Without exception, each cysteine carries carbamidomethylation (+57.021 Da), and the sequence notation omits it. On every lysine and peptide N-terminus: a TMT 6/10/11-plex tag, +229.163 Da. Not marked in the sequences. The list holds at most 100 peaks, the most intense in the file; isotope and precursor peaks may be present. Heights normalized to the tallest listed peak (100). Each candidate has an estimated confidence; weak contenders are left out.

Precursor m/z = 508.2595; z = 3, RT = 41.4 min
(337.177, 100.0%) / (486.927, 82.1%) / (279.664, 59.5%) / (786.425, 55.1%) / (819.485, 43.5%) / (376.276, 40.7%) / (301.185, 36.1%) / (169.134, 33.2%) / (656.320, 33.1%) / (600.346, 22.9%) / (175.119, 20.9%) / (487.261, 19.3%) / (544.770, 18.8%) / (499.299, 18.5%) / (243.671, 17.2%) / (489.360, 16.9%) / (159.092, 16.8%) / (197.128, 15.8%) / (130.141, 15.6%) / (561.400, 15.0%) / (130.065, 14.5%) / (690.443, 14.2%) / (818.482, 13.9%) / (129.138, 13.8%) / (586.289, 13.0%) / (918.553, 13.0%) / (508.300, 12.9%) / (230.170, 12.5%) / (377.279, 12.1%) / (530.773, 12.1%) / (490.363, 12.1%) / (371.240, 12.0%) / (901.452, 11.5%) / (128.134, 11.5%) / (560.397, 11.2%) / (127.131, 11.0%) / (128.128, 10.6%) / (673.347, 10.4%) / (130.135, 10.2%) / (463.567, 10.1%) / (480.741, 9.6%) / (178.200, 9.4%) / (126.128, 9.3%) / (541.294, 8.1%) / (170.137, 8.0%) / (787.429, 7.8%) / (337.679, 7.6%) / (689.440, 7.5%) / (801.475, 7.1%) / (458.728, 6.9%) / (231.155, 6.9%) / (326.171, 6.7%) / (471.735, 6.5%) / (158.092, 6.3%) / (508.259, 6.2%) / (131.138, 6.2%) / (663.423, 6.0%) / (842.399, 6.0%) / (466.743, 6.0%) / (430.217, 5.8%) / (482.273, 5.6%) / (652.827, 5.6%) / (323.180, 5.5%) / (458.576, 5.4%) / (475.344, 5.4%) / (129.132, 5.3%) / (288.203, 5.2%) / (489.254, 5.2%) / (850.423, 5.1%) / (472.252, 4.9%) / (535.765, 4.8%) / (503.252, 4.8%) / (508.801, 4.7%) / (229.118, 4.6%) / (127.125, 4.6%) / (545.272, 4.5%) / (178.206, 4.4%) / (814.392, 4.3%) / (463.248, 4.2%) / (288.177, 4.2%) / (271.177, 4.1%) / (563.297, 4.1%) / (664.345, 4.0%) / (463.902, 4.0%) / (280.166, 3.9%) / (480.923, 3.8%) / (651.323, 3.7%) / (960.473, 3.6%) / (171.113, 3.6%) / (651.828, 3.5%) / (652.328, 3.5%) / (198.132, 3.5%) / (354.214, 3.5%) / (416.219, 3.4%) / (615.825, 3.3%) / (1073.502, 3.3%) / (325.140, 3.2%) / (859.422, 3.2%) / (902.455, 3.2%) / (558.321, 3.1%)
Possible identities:
* RGDDWTQM(ox)LR: 0.99
Chemical formula: C61[13C]4H104N19[15N]O20S; Theoretical neutral mass: 1521.7561 Da; Precursor mass error: +0.4 ppm; Share of listed intensity explained: 57%; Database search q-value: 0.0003; Organism: Mus musculus; Neutral mass: 1521.757 Da; Residues whose order the peaks leave open: R1-D3
Peak labels: {"126.128": "tag reporter", "127.125": "tag reporter", "127.131": "tag reporter", "128.128": "tag reporter", "128.134": "tag reporter", "129.132": "tag reporter", "129.138": "tag reporter", "130.135": "tag reporter", "130.141": "tag reporter", "131.138": "tag reporter", "158.092": "y1-NH3", "159.092": "Imm-W", "175.119": "y1", "230.170": "cleaved tag", "271.177": "y2-NH3", "279.664": "b3++", "280.166": "b3++ M+1", "288.203": "y2", "337.177": "b4++", "337.679": "b4++ M+1", "371.240": "y3-CH4SO", "430.217": "b5++", "471.735": "b6-H2O++", "480.741": "b6++", "486.927": "precursor-CH4SO+++", "487.261": "precursor-CH4SO+++ M+1", "499.299": "y4-CH4SO", "508.259": "precursor+++", "535.765": "b7-H2O++", "541.294": "b3-NH3", "544.770": "b7++", "545.272": "b7++ M+1", "558.321": "b3", "563.297": "y4", "600.346": "y5-CH4SO", "656.320": "b4-NH3", "664.345": "y5", "673.347": "b4", "786.425": "y6-CH4SO", "787.429": "y6-CH4SO M+1", "842.399": "b5-NH3", "850.423": "y6", "859.422": "b5", "901.452": "y7-CH4SO", "902.455": "y7-CH4SO M+1", "960.473": "b6", "1073.502": "y9-CH4SO"}

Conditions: Source species: Mus musculus. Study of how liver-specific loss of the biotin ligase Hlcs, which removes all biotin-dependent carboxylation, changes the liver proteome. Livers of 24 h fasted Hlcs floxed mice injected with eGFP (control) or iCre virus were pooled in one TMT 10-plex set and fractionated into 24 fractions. Sample conditions: run type: fraction series; material: liver; genotype: Hlcs floxed; time: 24 h fasted; tmt mix: eGFP-injected control and iCre-injected Hlcs liver knockout; fraction: 17. The proteins were cleaved with trypsin. For these measurements the instrument was Orbitrap Fusion Lumos and fragmentation was done by HCD.